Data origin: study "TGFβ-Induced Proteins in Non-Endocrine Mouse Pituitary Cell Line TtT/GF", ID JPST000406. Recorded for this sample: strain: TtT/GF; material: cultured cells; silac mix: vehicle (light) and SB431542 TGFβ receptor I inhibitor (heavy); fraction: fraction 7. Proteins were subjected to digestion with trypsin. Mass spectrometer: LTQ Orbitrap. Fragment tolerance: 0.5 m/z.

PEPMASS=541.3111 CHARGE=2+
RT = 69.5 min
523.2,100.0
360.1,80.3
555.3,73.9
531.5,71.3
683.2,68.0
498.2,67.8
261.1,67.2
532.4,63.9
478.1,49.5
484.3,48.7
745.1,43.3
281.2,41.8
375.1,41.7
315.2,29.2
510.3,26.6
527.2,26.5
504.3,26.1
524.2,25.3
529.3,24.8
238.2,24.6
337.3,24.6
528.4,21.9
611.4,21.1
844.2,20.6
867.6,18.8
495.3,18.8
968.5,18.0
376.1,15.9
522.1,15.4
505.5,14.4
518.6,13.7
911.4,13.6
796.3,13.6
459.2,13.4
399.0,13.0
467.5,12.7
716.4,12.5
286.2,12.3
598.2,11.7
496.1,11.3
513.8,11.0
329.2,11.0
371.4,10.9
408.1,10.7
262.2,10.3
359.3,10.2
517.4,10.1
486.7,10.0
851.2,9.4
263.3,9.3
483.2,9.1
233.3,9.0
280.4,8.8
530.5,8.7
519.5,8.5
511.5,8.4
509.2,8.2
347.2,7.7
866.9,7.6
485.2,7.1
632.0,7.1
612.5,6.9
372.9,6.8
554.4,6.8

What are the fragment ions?
238.2 is y2 +GR[Label:13C(6)] | 337.3 is y3 +V | 484.3 is y4 +F | 555.3 is y5 +A | 683.2 is y6 +Q | 796.3 is y7 +L | 911.4 is y8 +D | 968.5 is y9 +G | 286.2 is b3 +IGD | 527.2 is b5 +LQ | 598.2 is b6 +A | 844.2 is b8 +FV | 509.2 is b5-H2O | 399.0 is y7++ or b4 | 485.2 is y4 isotope

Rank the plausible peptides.
IGDLQAFVGR[Label:13C(6)]
Chance of being right: 99%

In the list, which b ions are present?
b3, b5, b6 and b8.

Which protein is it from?
Amino acid transporter heavy chain SLC3A2 (Slc3a2, P10852), residues 120 to 129.

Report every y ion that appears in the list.
y2, y3, y4, y5, y6, y7, y8 and y9.